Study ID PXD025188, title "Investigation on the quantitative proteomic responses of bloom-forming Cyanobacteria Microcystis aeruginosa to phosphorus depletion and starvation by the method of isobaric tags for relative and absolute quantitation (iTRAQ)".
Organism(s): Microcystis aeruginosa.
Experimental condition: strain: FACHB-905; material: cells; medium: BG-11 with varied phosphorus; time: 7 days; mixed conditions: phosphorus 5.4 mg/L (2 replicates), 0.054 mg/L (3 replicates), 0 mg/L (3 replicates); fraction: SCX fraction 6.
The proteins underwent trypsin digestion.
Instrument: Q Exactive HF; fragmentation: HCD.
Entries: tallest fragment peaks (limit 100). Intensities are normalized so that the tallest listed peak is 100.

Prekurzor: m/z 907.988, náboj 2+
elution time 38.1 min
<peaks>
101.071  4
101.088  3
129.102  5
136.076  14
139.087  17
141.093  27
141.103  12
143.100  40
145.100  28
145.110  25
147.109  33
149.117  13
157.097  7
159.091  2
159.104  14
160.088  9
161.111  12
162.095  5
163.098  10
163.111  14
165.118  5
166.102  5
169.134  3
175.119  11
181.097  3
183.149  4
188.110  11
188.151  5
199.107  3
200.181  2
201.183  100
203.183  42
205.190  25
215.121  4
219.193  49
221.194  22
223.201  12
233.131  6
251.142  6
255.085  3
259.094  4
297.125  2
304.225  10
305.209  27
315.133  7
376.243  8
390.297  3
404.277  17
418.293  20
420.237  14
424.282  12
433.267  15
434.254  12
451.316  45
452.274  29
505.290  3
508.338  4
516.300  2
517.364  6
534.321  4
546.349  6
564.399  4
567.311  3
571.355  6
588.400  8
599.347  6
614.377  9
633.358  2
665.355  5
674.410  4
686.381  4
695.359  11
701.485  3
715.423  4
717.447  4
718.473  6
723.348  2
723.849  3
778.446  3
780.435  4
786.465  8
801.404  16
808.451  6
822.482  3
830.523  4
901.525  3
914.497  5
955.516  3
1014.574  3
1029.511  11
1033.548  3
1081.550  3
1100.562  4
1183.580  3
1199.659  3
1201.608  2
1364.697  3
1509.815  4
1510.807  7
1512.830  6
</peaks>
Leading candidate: [iTRAQ8plex]-FFSDLN[Deamidated]ATYK[iTRAQ8plex] [near certain]
Mods: an iTRAQ 8-plex tag on the N-terminus, deamidation on N6 and an iTRAQ 8-plex tag on K10
Cleavages seen: 9 of 9
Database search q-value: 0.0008
Protein: 1,4-alpha-glucan branching enzyme GlgB (glgB, B0JGF9)
Taxon: Microcystis aeruginosa
Precursor neutral mass: 1813.961 Da
Peak annotations:
* 451.316 = y1
* 614.377 = y2
* 715.423 = y3
* 786.465 = y4
* 1014.574 = y6
* 452.274 = b1
* 599.347 = b2
* 686.381 = b3
* 801.404 = b4
* 914.497 = b5
* 1029.511 = b6
* 1100.562 = b7
* 1201.608 = b8
* 1183.580 = b8-H2O
* 424.282 = a1
* 571.355 = a2
* 136.076 = immonium Y
* 305.209 = cleaved tag